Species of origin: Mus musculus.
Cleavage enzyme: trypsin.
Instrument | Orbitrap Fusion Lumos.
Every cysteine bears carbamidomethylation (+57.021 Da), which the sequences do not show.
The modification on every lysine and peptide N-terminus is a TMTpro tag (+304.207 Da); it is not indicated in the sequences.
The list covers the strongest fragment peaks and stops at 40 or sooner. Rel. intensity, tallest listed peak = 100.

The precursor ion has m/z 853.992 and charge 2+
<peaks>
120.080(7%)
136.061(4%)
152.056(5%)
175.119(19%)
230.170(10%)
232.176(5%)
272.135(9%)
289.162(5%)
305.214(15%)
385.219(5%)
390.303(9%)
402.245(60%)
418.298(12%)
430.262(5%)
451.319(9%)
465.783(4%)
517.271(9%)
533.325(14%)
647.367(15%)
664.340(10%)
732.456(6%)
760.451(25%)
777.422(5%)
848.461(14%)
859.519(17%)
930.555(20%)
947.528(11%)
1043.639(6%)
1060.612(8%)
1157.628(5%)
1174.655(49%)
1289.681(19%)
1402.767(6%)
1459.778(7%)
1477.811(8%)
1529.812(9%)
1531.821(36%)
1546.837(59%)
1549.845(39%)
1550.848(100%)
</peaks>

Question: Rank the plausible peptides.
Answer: LDNLVAIFDINR
Conf.: 99%

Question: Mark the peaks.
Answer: 120.080 immonium F, 175.119 y1+, 272.135 y2-NH3+, 289.162 y2+, 305.214 intact tag, 385.219 y3-NH3+, 390.303 a1+, 402.245 y3+, 418.298 b1+, 517.271 y4+, 533.325 b2+, 647.367 b3+, 664.340 y5+, 732.456 a4+, 760.451 b4+, 777.422 y6+, 848.461 y7+, 859.519 b5+, 930.555 b6+, 947.528 y8+, 1043.639 b7+, 1060.612 y9+, 1157.628 y10-NH3+, 1174.655 y10+, 1289.681 y11+